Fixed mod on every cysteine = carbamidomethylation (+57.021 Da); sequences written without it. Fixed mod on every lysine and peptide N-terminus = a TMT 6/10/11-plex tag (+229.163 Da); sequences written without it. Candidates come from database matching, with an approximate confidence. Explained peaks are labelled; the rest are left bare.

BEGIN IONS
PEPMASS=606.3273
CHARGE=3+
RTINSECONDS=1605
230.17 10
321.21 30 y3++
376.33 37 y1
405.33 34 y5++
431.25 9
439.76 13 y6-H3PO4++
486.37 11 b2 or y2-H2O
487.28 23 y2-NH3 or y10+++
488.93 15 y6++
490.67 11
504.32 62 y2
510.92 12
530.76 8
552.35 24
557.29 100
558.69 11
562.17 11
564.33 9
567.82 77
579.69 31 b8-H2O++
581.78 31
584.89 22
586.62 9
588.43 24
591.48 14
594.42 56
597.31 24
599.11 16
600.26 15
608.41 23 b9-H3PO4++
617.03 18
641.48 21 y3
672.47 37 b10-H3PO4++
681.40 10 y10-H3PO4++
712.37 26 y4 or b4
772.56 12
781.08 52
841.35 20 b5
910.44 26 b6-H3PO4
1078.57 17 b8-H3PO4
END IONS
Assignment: QQLLES[Phospho]PAHQK
Chance of being right: 99%
PTMs: phosphorylation on S6
Molecular formula: C71[13C]8H132N19[15N]2O25P
Mass error: -2.7 ppm
Intensity explained: 43%
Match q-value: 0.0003
Observed mass: 1815.960 Da

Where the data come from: Taxon: Homo sapiens. Conditions of this sample: strain: HEK293T; material: cells; extract: phosphopeptide enrichment (Fe-NTA); fraction: 5. The protease here was trypsin. Instrument used: Orbitrap Fusion Lumos. Fragmentation used: CID. The fragment scans are low resolution (about ±0.5 m/z).